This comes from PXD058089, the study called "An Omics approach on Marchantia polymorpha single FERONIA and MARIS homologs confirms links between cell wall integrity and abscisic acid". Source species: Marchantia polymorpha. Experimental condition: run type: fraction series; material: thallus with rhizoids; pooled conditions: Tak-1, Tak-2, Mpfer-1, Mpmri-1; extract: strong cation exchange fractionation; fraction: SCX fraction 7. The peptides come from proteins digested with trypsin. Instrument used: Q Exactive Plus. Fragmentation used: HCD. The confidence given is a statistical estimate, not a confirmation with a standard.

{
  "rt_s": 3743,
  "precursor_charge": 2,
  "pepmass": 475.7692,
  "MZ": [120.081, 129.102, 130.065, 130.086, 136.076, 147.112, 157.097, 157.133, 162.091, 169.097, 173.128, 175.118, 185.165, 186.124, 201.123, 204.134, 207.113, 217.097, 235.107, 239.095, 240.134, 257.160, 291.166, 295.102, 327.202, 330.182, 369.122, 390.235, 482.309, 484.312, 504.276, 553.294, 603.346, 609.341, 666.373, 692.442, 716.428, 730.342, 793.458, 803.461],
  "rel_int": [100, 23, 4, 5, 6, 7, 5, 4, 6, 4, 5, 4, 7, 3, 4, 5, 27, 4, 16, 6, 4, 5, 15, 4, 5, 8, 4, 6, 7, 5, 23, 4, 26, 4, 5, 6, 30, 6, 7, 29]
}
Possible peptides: {"FSLVNVSGK": "99%"}
Mods: none
Monoisotopic mass: 949.5233 Da
Error: +0.6 ppm
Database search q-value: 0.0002
Source protein: Calponin-homology (CH) domain-containing protein (Mp_1g27470, A0AAF6AUV8)
Residues: 467-475
Protein's organism: Marchantia polymorpha
Observed mass: 949.524 Da
Annotated peaks: 120.081: imm(F), 716.428: y7, 803.461: y8, 207.113: a2, 603.346: y6, 129.102: y1-H2O, 504.276: y5, 235.107: b2, 291.166: y3, 330.182: b3-H2O, 147.112: y1, 390.235: y4, 204.134: y2, 130.086: y1-NH3, 173.128: internal-SL-CO, 327.202: internal-LVN, 217.097: b2-H2O, 201.123: internal-SL, 186.124: y2-H2O